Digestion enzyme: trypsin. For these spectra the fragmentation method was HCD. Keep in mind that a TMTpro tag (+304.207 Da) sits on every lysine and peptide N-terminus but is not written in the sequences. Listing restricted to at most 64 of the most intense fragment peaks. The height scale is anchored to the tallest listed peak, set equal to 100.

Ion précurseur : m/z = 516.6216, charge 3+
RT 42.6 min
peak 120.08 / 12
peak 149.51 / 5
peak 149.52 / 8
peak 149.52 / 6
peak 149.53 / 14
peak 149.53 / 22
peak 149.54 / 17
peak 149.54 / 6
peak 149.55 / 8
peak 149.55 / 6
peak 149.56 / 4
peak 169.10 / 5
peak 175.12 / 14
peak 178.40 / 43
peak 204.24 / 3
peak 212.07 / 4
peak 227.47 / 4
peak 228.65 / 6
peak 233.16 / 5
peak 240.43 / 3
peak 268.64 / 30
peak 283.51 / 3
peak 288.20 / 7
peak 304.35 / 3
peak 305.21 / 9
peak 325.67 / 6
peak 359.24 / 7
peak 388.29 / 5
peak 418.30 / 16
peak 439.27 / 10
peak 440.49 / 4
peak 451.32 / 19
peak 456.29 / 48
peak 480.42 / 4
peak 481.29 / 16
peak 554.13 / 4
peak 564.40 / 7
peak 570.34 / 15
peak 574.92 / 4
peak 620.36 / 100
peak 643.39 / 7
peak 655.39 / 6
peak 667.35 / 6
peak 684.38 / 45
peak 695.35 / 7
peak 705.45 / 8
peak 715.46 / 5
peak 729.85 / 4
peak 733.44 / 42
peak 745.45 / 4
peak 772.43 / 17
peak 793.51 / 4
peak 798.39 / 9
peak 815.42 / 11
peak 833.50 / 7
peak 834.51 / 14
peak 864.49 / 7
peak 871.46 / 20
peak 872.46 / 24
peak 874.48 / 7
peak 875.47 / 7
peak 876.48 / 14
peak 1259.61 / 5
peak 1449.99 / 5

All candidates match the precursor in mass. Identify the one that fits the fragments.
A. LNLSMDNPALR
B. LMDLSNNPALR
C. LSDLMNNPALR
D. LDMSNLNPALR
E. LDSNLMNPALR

The answer is C, LSDLMNNPALR. Count of matched b and y ions: 7 for A, 9 for B, 12 for C, 7 for D and 8 for E.

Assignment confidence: 0.99
Ions assigned: int. PA = 169.10 | y1 = 175.12 | y4^2+ = 228.65 | y2 = 288.20 | intact tag = 305.21 | y3 = 359.24 | b1 = 418.30 | y4-NH3 = 439.27 | y4 = 456.29 | y5 = 570.34 | b3 = 620.36 | y6-NH3 = 667.35 | y6 = 684.38 | a4 = 705.45 | b4 = 733.44 | y7-NH3 = 798.39 | y7 = 815.42 | b5 = 864.49